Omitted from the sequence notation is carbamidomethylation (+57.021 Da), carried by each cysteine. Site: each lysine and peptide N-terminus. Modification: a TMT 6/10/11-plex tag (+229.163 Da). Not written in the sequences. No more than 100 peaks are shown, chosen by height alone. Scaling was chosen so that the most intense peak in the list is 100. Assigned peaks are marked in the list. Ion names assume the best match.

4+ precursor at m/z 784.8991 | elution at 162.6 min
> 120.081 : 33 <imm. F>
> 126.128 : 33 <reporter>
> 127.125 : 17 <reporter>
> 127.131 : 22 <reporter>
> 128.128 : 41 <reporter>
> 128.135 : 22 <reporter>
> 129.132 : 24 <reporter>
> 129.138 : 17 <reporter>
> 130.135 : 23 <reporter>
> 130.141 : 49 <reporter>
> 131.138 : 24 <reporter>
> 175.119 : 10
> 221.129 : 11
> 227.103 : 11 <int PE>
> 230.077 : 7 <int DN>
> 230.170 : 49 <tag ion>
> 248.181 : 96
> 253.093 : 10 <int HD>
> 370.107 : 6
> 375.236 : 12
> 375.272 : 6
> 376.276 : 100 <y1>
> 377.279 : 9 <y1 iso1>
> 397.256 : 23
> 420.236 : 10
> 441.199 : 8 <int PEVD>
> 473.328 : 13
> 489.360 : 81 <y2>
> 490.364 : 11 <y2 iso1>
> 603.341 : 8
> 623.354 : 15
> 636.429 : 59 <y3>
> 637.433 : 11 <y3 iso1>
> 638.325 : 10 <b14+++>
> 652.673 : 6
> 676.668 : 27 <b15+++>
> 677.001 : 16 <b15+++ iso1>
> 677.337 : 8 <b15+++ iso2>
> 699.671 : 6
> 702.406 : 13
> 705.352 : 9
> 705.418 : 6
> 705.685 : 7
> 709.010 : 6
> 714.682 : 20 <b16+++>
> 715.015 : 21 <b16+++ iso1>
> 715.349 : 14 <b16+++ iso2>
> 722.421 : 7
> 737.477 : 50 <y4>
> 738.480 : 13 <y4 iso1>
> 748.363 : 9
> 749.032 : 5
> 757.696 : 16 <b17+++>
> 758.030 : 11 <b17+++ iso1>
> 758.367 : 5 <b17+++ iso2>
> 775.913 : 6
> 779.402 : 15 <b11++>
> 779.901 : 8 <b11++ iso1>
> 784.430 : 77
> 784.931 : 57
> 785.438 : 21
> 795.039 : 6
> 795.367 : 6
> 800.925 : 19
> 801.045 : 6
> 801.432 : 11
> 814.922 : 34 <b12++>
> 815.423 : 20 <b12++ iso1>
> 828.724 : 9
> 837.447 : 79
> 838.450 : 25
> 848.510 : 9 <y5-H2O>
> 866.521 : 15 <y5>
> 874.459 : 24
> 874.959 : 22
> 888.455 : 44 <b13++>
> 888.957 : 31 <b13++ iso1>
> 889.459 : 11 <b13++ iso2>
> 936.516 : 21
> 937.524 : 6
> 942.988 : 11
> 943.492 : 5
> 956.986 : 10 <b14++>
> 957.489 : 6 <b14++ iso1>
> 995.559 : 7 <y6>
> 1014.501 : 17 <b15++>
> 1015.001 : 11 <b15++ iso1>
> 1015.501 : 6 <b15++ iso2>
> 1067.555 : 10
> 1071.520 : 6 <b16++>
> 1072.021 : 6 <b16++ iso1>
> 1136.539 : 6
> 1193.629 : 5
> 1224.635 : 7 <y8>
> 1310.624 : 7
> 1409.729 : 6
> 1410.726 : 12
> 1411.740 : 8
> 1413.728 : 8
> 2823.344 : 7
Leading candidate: LVRPEVDVMCT[Formyl]AFHDNEETFLK
Match probability: 70%
Other possibilities: none close

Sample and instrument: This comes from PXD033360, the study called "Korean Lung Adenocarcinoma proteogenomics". Sampled organism(s): Homo sapiens. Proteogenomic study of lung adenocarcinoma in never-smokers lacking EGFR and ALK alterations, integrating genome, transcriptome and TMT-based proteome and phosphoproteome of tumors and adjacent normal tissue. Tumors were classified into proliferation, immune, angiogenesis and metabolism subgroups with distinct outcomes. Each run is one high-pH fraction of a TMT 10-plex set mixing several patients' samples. Conditions of this sample: material: lung tissue; clinical group: never-smoker lung adenocarcinoma without EGFR or ALK alteration; extract: tryptic peptides, high-pH reversed-phase fraction, global proteome; fraction: 15. The peptides result from digestion with trypsin. Instrument used: Q Exactive. Fragmentation used: HCD.